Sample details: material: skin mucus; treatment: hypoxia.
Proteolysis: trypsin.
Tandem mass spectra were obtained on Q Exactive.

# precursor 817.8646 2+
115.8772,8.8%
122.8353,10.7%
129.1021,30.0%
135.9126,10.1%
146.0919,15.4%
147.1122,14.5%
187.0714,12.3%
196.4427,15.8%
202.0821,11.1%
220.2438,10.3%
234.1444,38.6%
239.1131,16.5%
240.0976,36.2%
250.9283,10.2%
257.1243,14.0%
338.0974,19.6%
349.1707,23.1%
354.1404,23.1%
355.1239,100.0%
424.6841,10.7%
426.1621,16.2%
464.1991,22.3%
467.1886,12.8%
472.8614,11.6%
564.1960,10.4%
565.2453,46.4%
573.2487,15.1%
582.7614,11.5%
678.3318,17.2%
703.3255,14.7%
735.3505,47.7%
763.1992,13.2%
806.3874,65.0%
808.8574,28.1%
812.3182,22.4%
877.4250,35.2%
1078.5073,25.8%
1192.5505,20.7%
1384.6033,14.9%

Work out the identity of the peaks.
129.1021 is y1-H2O | 147.1122 is y1 | 187.0714 is int(DA) | 202.0821 is int(NS) | 234.1444 is y2 | 239.1131 is b2-H2O | 240.0976 is b2-NH3 | 257.1243 is b2 | 349.1707 is y3 | 354.1404 is b3-H2O | 355.1239 is b3-NH3 | 426.1621 is b4-NH3 | 464.1991 is y4 | 565.2453 is y5 | 678.3318 is y6 | 735.3505 is y7 | 806.3874 is y8 | 808.8574 is precursor-H2O^2+ | 812.3182 is b8-NH3 | 877.4250 is y9 | 1078.5073 is y11 | 1192.5505 is y12

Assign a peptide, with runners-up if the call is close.
QQDANSNAAGLTDDSK, near certain, 99%

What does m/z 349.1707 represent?
The peak at m/z 349.1707 is assigned to y3, which represents the last 3 residues (DSK), charge 1+.

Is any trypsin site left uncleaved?
Zero.